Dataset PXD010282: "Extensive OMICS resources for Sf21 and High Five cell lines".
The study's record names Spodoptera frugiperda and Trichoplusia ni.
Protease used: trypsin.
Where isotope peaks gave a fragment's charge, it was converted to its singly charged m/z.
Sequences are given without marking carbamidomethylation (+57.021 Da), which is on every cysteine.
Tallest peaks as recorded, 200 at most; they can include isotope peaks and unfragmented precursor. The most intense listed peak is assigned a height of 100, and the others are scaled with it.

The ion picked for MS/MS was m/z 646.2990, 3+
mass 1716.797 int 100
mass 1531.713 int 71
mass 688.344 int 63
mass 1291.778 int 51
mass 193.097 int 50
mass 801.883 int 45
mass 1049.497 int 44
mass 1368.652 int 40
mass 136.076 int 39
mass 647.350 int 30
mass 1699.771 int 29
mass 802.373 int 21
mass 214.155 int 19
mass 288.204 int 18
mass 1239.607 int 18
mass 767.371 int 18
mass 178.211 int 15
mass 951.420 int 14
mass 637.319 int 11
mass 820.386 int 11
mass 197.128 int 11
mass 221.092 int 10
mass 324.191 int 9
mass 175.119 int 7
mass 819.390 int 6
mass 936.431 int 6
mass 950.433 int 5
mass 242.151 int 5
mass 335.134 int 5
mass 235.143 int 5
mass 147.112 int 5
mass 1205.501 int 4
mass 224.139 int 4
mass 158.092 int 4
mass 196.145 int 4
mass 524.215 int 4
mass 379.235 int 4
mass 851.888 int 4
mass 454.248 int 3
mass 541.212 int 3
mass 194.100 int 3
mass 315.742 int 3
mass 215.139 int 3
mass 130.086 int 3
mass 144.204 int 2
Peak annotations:
y1 175.119
y2 288.204
y9 1239.607
y10 1368.652
y11 1531.713
y12²⁺ 801.883
y13 1716.797
b2 221.092
b3 335.134
y1-NH3 158.092
y13-NH3 1699.771
a2 193.097
imm(Y) 136.076
a2 13C 194.100
Peptide call: GYNAYEYYERNPELR (confidence 99%)
Modified residues: none
Calculated monoisotopic mass: 1935.8751 Da
Precursor mass error: +0.0 ppm
Intensity explained: 53%
Bond coverage: 7 of 14